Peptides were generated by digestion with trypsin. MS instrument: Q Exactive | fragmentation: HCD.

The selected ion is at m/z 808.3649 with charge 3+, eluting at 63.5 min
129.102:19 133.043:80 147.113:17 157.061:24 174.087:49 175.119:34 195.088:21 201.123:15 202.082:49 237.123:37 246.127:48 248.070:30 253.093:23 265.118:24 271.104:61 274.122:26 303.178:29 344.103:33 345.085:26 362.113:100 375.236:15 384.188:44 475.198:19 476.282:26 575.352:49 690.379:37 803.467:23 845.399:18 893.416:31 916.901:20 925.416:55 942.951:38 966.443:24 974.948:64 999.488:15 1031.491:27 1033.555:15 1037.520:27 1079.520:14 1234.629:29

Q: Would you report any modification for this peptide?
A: Yes, it is modified: carbamidomethylation on C3, carbamidomethylation on C6 and oxidation on M8.

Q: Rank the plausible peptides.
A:
#1 NSC[Carbamidomethyl]IVC[Carbamidomethyl]NM[Oxidation]GHSNTEIDVTSLR | 99%

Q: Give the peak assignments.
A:
immonium C(cam): 133.043
a2: 174.087
y1: 175.119
internal GH: 195.088
internal VT: 201.123
b2: 202.082
internal C[Carbamidomethyl]I-CO: 246.127
internal SC[Carbamidomethyl]: 248.070
internal C[Carbamidomethyl]I: 274.122
b3-H2O: 344.103
b3-NH3: 345.085
b3: 362.113
y3: 375.236
b4: 475.198
y4: 476.282
y5: 575.352
y6: 690.379
y7: 803.467
y15^2: 845.399
y16-CH4SO^2: 893.416
y16-NH3^2: 916.901
y16^2: 925.416
y17-CH4SO^2: 942.951
y17-NH3^2: 966.443
y17^2: 974.948
y18-CH4SO^2: 999.488
y18^2: 1031.491
y9: 1033.555
y11: 1234.629

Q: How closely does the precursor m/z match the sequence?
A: The m/z should be 808.3631 in theory, so the error is +2.2 ppm.

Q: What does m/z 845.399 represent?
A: m/z 845.399 is labelled y15^2, which refers to the last 15 residues (NMGHSNTEIDVTSLR), charge 2+.

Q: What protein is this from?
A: S-adenosylhomocysteine hydrolase-like protein 1 (AHCYL1, O43865, Homo sapiens), residues 390 to 410.

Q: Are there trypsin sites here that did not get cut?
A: The peptide contains none.